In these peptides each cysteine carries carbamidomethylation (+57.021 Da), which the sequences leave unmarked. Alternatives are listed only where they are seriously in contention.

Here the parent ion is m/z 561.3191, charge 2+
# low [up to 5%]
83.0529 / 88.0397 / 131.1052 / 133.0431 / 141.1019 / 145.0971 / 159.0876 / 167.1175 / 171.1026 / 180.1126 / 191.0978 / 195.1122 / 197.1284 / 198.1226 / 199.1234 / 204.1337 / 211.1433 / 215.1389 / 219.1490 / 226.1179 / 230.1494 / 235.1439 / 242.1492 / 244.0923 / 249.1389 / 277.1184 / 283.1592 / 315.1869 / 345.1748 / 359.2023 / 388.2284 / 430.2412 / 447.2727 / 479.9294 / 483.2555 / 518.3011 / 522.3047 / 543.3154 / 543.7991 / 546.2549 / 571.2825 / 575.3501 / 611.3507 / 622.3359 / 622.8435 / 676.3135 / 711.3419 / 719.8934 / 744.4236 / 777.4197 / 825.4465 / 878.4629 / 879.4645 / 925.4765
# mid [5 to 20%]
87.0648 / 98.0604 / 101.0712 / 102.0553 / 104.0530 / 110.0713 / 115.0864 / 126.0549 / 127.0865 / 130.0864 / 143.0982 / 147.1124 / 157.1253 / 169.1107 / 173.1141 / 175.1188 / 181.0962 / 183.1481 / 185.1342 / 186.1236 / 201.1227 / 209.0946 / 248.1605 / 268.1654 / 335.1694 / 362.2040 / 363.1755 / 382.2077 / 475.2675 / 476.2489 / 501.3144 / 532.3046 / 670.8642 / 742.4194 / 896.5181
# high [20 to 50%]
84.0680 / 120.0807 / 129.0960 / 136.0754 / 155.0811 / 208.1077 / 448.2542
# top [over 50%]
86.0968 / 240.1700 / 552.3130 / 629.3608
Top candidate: QPGPIPGINTK
Confidence: 99%
Modified residues: none
Chemical formula: C50H84N14O15
Calculated mass: 1120.6241 Da
Share of listed intensity explained: 40%
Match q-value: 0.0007
Stretches of unproven order: Q1-P2, G3-I5, G7-I8
Explained peaks:
- y6, 629.3608
- imm(L/I), 86.0968
- precursor-H2O++, 552.3130
- b2-H2O, 208.1077
- a1, 101.0712
- y1, 147.1124
- b2-NH3, 209.0946
- y1-NH3, 130.0864
- y9, 896.5181
- y3, 362.2040
- GPI internal, 268.1654
- y5, 532.3046
- PGIN internal, 382.2077
- y2, 248.1605
- b5-NH3, 476.2489
- b5-H2O, 475.2675
- b8-H2O, 742.4194
- y6-H2O, 611.3507
- b2, 226.1179
- PGINT internal, 483.2555
- y2-H2O, 230.1494
- y3-NH3, 345.1748
- a2, 198.1226
- y6++, 315.1869

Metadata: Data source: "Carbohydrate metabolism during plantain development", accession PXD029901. The sample derives from Musa AAB Group. Recorded for this sample: material: fruit pulp; extract: phenol extraction, ammonium acetate precipitation, tryptic digest. Peptides were generated by digestion with trypsin. Instrument = Q Exactive.